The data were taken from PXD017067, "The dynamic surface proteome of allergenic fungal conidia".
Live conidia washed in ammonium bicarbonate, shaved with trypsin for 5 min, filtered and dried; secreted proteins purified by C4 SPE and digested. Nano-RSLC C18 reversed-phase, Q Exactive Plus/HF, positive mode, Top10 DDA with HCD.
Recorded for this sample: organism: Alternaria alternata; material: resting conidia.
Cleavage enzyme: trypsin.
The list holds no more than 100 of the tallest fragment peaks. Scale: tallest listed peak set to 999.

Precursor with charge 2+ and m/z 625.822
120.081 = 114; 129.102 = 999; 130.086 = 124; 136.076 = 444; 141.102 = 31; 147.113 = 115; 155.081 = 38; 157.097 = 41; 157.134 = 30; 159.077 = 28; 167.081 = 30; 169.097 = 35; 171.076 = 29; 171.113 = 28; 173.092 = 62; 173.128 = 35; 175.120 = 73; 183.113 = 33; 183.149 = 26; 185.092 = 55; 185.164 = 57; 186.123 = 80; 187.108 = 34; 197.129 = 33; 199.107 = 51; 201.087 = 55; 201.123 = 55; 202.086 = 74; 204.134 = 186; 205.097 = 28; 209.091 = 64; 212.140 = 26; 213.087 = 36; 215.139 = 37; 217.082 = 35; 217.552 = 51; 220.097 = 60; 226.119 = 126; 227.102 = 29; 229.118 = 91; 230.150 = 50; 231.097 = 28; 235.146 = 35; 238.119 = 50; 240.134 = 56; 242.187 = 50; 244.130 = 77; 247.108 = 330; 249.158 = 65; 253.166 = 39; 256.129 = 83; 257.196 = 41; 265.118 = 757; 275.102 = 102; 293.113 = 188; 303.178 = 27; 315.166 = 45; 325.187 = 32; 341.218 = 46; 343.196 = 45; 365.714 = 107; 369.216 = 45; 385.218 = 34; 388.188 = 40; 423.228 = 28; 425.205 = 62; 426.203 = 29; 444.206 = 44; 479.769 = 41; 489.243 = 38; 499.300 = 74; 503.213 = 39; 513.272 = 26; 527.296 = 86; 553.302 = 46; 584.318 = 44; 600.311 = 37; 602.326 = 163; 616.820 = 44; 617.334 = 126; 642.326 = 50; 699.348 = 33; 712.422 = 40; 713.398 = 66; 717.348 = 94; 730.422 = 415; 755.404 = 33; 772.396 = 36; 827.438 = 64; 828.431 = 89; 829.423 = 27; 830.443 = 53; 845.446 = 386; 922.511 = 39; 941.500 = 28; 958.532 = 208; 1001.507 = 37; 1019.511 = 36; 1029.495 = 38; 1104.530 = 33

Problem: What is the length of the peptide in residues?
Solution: The peptide is 10 residues long.

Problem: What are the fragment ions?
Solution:
129.102	y(1)-18
130.086	y(1)-17
136.076	imm. Y
147.113	y(1)
186.123	y(2)-18
187.108	y(2)-17
201.123	int. ID-28
204.134	y(2)
229.118	int. ID
265.118	a(2)
275.102	b(2)-18
293.113	b(2)
315.166	y(3)-18
365.714	y(6)^2+
385.218	int. DLR
388.188	b(3)-18
423.228	y(7)^2+
444.206	y(4)-17
479.769	y(8)^2+
503.213	b(4)-18
527.296	int. LRQE
600.311	y(5)-17
616.820	prec-18^2+
617.334	y(5)
713.398	y(6)-17
730.422	y(6)
772.396	b(6)-18
827.438	y(7)-18
845.446	y(7)
941.500	y(8)-17
958.532	y(8)
1029.495	b(8)-18
1104.530	b(9)

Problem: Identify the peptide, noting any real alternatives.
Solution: EYIDLRQEGK
Conf.: very high